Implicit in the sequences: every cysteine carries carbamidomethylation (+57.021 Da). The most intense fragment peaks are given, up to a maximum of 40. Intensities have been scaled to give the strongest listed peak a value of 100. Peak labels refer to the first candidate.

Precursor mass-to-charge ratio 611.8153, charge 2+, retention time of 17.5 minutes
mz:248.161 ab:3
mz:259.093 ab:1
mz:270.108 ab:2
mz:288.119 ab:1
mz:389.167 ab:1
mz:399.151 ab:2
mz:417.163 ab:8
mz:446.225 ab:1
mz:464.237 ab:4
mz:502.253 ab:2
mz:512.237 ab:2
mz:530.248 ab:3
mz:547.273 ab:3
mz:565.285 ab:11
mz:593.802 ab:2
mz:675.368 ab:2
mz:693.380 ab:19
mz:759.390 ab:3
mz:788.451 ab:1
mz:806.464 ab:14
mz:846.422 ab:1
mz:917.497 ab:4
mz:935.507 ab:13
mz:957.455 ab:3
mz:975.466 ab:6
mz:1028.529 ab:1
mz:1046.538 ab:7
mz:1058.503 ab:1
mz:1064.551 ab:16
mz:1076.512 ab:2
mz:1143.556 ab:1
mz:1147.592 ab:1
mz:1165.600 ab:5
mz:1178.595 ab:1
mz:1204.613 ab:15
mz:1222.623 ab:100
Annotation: {"y2+": 248.161, "y4+": 464.237, "y5+": 565.285, "y6+": 693.380, "y7+": 806.464, "y8+": 935.507, "y9+": 1064.551, "y10+": 1165.600, "b3+": 288.119, "b4+": 417.163, "b5+": 530.248, "b7+": 759.390, "b8+": 846.422, "b9+": 975.466, "b10+": 1076.512, "y4-H2O+": 446.225, "y5-H2O+": 547.273, "y6-H2O+": 675.368, "y7-H2O+": 788.451, "y8-H2O+": 917.497, "y9-H2O+": 1046.538, "y10-H2O+": 1147.592, "b3-H2O+": 270.108, "b4-H2O+": 399.151, "b5-H2O+": 512.237, "b9-H2O+": 957.455, "b10-H2O+": 1058.503, "a4+": 389.167, "a5+": 502.253, "prec+": 1222.623, "internal-EE": 259.093}
First choice: GTEEIKTSETK (confidence 99%)
Modifications: none
Chemical formula: C50H87N13O22
Mass error: +5.9 ppm
Bonds covered: 10 of 10
Source protein: T9SS C-terminal target domain-containing protein (D1632_01190, A0A3M7LDK6)
Location: 768-778
Measured neutral mass: 1221.616 Da
Specificity: one end was not made by the enzyme

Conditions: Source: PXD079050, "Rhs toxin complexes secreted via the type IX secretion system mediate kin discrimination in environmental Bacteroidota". Sampled organism(s): Chryseobacterium nematophagum. Conditions of this sample: material: culture supernatant (secreted proteins); genotype: wild type; time: overnight culture; extract: TCA precipitation. Protein digestion was performed with trypsin. Run on timsTOF HT.